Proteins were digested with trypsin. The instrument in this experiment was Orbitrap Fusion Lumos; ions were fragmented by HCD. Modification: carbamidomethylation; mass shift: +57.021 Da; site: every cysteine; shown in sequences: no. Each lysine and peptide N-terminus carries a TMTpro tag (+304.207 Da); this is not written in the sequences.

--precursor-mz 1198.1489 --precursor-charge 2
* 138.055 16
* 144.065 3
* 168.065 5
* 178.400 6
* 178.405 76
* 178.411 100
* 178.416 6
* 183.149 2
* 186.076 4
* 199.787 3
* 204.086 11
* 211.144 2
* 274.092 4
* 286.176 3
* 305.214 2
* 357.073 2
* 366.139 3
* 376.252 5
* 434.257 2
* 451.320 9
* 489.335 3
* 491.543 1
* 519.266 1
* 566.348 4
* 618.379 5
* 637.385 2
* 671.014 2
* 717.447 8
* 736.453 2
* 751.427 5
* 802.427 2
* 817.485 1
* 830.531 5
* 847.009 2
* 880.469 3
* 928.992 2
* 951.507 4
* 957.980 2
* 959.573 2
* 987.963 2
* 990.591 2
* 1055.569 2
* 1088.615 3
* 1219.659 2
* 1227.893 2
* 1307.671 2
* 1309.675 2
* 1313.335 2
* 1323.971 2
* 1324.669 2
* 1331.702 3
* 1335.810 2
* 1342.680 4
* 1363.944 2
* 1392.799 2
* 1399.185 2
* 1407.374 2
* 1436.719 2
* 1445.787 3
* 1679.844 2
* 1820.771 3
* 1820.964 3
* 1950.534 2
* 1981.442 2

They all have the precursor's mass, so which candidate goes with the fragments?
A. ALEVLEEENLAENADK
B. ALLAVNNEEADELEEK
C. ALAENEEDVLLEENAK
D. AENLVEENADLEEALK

A, ALEVLEEENLAENADK.

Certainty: very high
Fragment assignments: 451.320 is y1 | 717.447 is b4 | 751.427 is y4 | 618.379 is b3 | 830.531 is b5 | 376.252 is b1 | 951.507 is y6 | 566.348 is y2 | 1331.702 is b9 | 880.469 is y5 | 1088.615 is b7 | 489.335 is b2 | 1436.719 is y10 | 637.385 is y3 | 959.573 is b6 | 305.214 is cleaved tag | 1307.671 is y9